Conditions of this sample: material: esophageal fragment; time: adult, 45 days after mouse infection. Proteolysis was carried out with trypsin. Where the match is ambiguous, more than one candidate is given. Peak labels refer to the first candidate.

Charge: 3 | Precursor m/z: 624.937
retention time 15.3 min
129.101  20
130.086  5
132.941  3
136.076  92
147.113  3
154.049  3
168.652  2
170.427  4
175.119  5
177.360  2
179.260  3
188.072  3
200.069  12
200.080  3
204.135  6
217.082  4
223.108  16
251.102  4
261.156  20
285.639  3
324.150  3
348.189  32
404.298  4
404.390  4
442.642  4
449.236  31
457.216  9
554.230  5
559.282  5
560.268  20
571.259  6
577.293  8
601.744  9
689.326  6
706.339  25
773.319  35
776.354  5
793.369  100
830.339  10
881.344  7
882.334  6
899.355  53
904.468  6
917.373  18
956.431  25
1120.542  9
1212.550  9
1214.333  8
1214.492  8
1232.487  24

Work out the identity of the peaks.
y(8) 793.369, imm(Y) 136.076, b(9)-H2O 899.355, b(7) 773.319, y(4) 348.189, y(5) 449.236, y(9) 956.431, y(7) 706.339, y(6)-NH3 560.268, y(3) 261.156, y(1)-H2O 129.101, b(9) 917.373, int. SY-CO 223.108, b(8) 830.339, b(4) 457.216, y(6) 577.293, b(5) 571.259, y(2) 204.135, y(1)-NH3 130.086, b(5)-NH3 554.230, y(6)-H2O 559.282, int. SY 251.102, int. SE 217.082, y(1) 147.113

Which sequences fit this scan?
{"QRGDNSDGSYSEQTSGGK": "98%"}

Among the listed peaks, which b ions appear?
b4, b5, b7, b8 and b9.

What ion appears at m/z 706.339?
m/z 706.339, ion y(7), the last 7 residues (EQTSGGK), charge 1+.

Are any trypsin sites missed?
Cleavage was missed after R2, for a total of 1.